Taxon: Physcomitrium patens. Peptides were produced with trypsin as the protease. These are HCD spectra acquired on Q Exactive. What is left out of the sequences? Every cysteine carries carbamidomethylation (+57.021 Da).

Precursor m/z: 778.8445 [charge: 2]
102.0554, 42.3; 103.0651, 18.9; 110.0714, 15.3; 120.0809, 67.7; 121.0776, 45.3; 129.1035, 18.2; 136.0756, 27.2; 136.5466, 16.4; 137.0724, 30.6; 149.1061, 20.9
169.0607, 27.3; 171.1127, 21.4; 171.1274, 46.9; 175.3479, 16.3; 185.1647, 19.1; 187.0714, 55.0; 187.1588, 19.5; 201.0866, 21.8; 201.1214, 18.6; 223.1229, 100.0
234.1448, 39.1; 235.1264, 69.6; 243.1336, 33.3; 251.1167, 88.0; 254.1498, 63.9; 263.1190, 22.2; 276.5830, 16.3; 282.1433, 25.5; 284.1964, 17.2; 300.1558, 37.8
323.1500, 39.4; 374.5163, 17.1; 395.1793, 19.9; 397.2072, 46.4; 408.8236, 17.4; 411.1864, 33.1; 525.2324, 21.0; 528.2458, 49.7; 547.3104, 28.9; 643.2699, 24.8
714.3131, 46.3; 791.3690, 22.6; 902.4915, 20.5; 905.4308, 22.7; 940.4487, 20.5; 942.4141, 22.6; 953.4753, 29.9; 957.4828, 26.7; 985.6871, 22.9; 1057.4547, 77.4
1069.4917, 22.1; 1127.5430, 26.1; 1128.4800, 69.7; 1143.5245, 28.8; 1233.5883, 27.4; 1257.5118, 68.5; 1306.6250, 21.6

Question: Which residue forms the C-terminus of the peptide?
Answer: Lysine (K).

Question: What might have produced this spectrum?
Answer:
1. EGIEADDLADMYSK (0.99)

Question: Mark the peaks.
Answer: 102.0554 a1 | 129.1035 y1-H2O | 136.0756 immonium Y | 169.0607 b2-H2O | 187.0714 b2 | 234.1448 y2 | 282.1433 b3-H2O | 300.1558 b3 | 397.2072 y3 | 411.1864 b4-H2O | 528.2458 y4 | 643.2699 y5 | 714.3131 y6 | 942.4141 y8 | 1057.4547 y9 | 1128.4800 y10 | 1257.5118 y11